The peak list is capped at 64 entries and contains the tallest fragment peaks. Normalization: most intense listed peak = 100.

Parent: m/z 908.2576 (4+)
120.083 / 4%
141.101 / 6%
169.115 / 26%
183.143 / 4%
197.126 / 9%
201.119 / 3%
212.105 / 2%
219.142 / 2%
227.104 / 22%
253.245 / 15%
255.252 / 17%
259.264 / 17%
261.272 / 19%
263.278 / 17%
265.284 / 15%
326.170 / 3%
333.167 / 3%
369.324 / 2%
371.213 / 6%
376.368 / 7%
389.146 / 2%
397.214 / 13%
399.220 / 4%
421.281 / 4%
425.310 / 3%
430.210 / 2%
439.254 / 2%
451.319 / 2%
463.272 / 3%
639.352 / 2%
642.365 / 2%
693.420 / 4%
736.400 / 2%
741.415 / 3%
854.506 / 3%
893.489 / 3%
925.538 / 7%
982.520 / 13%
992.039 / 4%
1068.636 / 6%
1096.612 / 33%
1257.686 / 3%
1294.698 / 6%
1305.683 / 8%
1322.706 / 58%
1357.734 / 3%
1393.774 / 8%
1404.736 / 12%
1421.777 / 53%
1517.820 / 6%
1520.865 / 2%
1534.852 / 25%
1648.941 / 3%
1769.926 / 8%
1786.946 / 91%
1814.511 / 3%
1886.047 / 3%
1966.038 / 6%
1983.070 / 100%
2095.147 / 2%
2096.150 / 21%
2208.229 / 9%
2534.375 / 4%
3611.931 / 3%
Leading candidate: (tmtpro)-HIADLAGNPEVILPVPAFNVINGGSHAGNK(tmtpro) (prob. 90%)
Elemental formula: C151[13C]14H263N41[15N]4O46
Precursor error: +1.0 ppm
Order not shown by the fragments: H1-D4, G7-N8, P9-E10, P16-F18, V20-H26, A27-N29
Peak annotations: 120.083 immonium F | 197.126 internal PV | 227.104 internal PE | 326.170 internal PEV | 371.213 b4^2 | 430.210 internal PAFN | 439.254 internal PEVI | 451.319 y1 | 463.272 b6^2 | 693.420 y4 | 736.400 y12^2 | 741.415 b4 | 854.506 b5 | 925.538 b6 | 992.039 y17^2 | 1096.612 b8 | 1294.698 a10 | 1305.683 b10-NH3 | 1322.706 b10 | 1357.734 y11 | 1393.774 a11 | 1404.736 b11-NH3 | 1421.777 b11 | 1517.820 b12-NH3 | 1534.852 b12 | 1769.926 y15-NH3 | 1786.946 y15 | 1886.047 y16 | 1966.038 y17-NH3 | 1983.070 y17 | 2096.150 y18 | 2534.375 y22

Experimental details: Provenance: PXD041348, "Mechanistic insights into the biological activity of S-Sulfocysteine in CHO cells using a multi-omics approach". The sample material stems from Cricetulus griseus. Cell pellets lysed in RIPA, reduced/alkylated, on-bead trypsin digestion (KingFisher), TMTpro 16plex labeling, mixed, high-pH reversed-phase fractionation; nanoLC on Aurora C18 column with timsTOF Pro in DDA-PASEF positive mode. Sample details: run type: fraction series; strain: CHO-K1 GS; material: cells; extract: tryptic peptides, high pH reversed-phase fraction; fraction: fraction 4. Proteolytic enzyme: trypsin. MS used: timsTOF Pro.